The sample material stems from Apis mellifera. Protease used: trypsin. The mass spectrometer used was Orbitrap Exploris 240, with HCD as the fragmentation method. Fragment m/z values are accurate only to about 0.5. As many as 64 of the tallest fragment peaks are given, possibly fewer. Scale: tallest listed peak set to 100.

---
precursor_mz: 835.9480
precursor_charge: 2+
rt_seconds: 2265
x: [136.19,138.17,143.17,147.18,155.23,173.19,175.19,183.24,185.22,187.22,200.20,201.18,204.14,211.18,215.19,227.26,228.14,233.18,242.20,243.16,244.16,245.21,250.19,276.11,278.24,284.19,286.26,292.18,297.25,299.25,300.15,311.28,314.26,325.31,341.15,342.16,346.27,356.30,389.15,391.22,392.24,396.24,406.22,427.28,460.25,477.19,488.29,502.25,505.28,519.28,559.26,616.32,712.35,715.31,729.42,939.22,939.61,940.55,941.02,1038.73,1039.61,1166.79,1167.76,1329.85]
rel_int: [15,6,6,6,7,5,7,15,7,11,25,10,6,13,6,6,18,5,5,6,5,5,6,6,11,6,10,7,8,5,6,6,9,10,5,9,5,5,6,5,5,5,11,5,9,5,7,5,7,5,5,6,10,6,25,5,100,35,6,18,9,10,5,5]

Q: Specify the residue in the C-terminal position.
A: Arginine, symbol R.

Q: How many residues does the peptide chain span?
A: Its length is 15 residues.

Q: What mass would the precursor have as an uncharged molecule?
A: A neutral mass of 1669.881 Da follows from (m/z − 1.00728) × 2.

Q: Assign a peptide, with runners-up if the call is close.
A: GGINYQVPIPINETR
Certainty: very strong, 99%

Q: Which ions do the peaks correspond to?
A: 175.19: y1 +R | 276.11: y2 +T | 519.28: y4 +NE | 729.42: y6 +PI | 939.61: y8 +PI | 1038.73: y9 +V | 1166.79: y10 +Q | 1329.85: y11 +Y | 228.14: b3 +GGI | 342.16: b4 +N | 505.28: b5 +Y | 1039.61: b10 | 502.25: y4-NH3 | 712.35: y6-NH3 | 211.18: b3-NH3 | 325.31: b4-NH3 | 488.29: b5-NH3 | 616.32: b6-NH3 | 715.31: b7-NH3 | 200.20: a3 | 314.26: a4 | 136.19: immonium Y | 940.55: y8 isotope | 1167.76: y10 isotope

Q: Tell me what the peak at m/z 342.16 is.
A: m/z 342.16 is b4: the first 4 residues (GGIN), charge 1+.

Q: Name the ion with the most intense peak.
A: Assignment for m/z 939.61: y8, i.e. the last 8 residues (PIPINETR), charge 1+.